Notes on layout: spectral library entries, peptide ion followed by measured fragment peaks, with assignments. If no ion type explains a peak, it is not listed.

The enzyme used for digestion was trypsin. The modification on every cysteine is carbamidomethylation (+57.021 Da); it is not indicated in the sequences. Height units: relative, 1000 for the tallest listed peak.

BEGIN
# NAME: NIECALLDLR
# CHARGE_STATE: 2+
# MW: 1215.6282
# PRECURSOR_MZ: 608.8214
Peak	m/z	I	Ion
1	84.044	130	immonium E-H2O
2	86.096	1000	immonium L/I
3	87.055	40	a1+
4	88.039	163	immonium D
5	102.055	85	immonium E
6	133.043	81	immonium C(cam)
7	175.118	106	y1+
8	200.139	805	a2+
9	211.106	21	b2-NH3+
10	228.134	207	b2+
11	288.203	380	y2+
12	403.227	34	y3+
13	516.313	89	y4+
14	629.398	109	y5+
15	700.430	125	y6+
16	860.466	199	y7+
17	989.505	296	y8+
END
Probability: 0.99

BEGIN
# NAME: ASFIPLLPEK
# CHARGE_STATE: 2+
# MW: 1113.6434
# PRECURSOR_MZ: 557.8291
Peak	m/z	I	Ion
1	84.081	15	immonium K-NH3
2	86.096	303	immonium L/I
3	120.081	1000	immonium F
4	129.102	32	y1-H2O+
5	130.086	10	y1-NH3+
6	131.081	44	a2+
7	147.113	63	y1+
8	159.076	14	b2+
9	183.149	62	IP-CO internal
10	199.108	17	PE-CO internal
11	207.112	14	SF-CO internal
12	211.144	147	IP internal
13	227.102	76	PE internal
14	235.107	20	SF internal
15	258.144	11	y2-H2O+
16	288.134	387	b3-H2O+
17	306.144	100	b3+
18	324.228	77	IPL internal
19	355.196	17	y3-H2O+
20	373.208	550	y3+
21	486.289	73	y4+
22	550.321	10	PLLPE internal
23	696.428	369	y6+
24	809.513	35	y7+
END
Probability: 0.99